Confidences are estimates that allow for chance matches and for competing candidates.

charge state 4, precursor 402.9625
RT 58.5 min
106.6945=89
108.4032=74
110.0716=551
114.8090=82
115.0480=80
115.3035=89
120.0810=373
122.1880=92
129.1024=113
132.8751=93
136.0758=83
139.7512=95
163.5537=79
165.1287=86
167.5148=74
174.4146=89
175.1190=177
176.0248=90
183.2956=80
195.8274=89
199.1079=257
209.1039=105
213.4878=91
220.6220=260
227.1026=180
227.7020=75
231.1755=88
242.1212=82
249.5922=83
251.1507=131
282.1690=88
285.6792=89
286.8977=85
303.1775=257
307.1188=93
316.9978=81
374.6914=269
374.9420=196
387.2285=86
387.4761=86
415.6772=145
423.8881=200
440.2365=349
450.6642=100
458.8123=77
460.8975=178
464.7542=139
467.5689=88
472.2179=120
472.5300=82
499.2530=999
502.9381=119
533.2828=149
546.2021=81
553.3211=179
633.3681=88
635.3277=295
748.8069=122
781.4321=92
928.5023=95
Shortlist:
  LPEFGHFDLLHGAR (prob. 0.99)
Elemental formula: C75H109N21O19; Calculated monoisotopic mass: 1607.8209 Da; Precursor error: +0.0 ppm; Explained intensity: 59%; Bonds covered: 10 of 13; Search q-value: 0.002; Protein match: Uncharacterized protein YprB (yprB, P50837); Location: 190-203; Order not shown by the fragments: P2-E3, F4-G5, G12-A13
Fragment assignments:
110.0716	imm. H
120.0810	imm. F
175.1190	y1
199.1079	int PE-CO
220.6220	y4²⁺
227.1026	int PE
251.1507	int LH
303.1775	y3
374.6914	y13⁴⁺
374.9420	y13⁴⁺+i
423.8881	y11³⁺
440.2365	y4
464.7542	y8²⁺
472.2179	b8²⁺
499.2530	y13³⁺
533.2828	y9²⁺
553.3211	y5
635.3277	y11²⁺
781.4321	y7
928.5023	y8

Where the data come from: This sample is of Bacillus subtilis subsp. subtilis str. 168 origin. Whole-cell crosslinking mass spectrometry maps protein-protein interactions in Bacillus subtilis. Cells were crosslinked in suspension with the cleavable crosslinker DSSO, lysed, and this dataset covers the cell debris (insoluble) proteome, digested, enriched and fractionated by strong cation exchange and peptide size exclusion chromatography. Interactions were used to validate AlphaFold-Multimer structural models. The sample: strain: 168; material: cell debris (insoluble fraction); treatment: in-cell crosslinking with DSSO; fraction: SCX 14. The enzyme used for digestion was trypsin. Instrument: Q Exactive HF.